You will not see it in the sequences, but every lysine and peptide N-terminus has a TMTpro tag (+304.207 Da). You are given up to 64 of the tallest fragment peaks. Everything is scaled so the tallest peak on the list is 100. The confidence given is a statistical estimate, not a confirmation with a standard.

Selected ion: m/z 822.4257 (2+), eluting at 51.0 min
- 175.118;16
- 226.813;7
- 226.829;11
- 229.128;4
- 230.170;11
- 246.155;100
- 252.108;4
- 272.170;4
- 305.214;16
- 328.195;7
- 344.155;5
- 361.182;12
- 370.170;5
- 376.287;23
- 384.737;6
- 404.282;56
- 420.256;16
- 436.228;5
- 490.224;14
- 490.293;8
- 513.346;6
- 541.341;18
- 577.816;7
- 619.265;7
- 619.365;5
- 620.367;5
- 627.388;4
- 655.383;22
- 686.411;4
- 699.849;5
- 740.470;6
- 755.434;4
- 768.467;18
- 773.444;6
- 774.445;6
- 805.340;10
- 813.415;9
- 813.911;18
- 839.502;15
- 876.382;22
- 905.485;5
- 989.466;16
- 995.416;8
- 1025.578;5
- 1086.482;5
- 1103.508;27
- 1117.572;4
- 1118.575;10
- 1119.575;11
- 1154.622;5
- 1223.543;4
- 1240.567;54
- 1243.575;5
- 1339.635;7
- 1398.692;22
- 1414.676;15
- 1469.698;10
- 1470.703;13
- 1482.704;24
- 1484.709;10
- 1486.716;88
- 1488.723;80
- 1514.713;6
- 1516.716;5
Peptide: VHNLAWEEDAR (confidence 0.99)
Modified residues: only the fixed ones
Elemental formula: C66[13C]7H111N19[15N]2O22
Calculated mass: 1642.8388 Da
Mass error: -1.2 ppm
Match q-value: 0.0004
Precursor neutral mass: 1642.837 Da
Fragment ions: 175.118 y1 | 229.128 y2-NH3 | 246.155 y2 | 252.108 int. HN | 305.214 cleaved tag | 344.155 y3-NH3 | 361.182 y3 | 376.287 a1 | 404.282 b1 | 420.256 b5++ | 436.228 int. HNLA | 490.224 y4 | 513.346 a2 | 541.341 b2 | 577.816 b7++ | 619.265 y5 | 627.388 a3 | 655.383 b3 | 699.849 b9++ | 740.470 a4 | 768.467 b4 | 805.340 y6 | 813.415 prec-H2O++ | 813.911 prec-NH3++ | 839.502 b5 | 876.382 y7 | 989.466 y8 | 1025.578 b6 | 1086.482 y9-NH3 | 1103.508 y9 | 1154.622 b7 | 1223.543 y10-NH3 | 1240.567 y10 | 1398.692 b9
Probable second peptide in the scan: AGGPVSMPSGQAPASNEPLHPR, 3+, precursor 821.09. Ions: 272.170 y2 | 490.293 b3 | 619.365 y5 | 686.411 b5 | 773.444 b6 | 1117.572 y10

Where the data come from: Protease used: trypsin. Source instrument: Orbitrap Fusion Lumos.